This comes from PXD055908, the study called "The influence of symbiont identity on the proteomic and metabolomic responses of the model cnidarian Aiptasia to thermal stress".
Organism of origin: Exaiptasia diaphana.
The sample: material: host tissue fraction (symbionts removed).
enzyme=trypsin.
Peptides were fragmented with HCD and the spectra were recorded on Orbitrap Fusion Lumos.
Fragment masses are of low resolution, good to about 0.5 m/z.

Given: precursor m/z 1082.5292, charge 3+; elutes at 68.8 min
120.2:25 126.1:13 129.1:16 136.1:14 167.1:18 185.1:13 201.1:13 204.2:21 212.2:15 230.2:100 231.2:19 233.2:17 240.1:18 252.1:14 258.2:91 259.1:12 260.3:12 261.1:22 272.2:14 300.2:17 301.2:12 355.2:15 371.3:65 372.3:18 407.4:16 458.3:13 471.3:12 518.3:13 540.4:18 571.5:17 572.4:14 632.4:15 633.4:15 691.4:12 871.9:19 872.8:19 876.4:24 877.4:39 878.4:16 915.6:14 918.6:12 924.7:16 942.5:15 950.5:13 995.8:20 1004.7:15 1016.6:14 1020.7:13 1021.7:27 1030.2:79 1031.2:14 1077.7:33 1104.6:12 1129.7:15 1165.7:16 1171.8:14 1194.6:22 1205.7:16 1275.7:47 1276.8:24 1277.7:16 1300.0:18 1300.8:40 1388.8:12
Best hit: [Carbamidomethyl]-SILFEPDSFYC[Carbamidomethyl]SPQELPTKEEGGVAFLK
Confidence in the match: 65%
Assignments: imm F 120.2, y1-H2O 129.1, imm Y 136.1, y3^2 204.2, a2 230.2, b2-H2O or y4^2 240.1, b2 258.2, y2 260.3, b3 371.3, b3 isotope 372.3, y3 407.4, b4 518.3, y7 691.4, y17^2 915.6, y18^2 995.8, y10 1077.7, y21^2 1194.6, y12 1275.7, y12 isotope 1276.8, y23^2 1300.0, y13 1388.8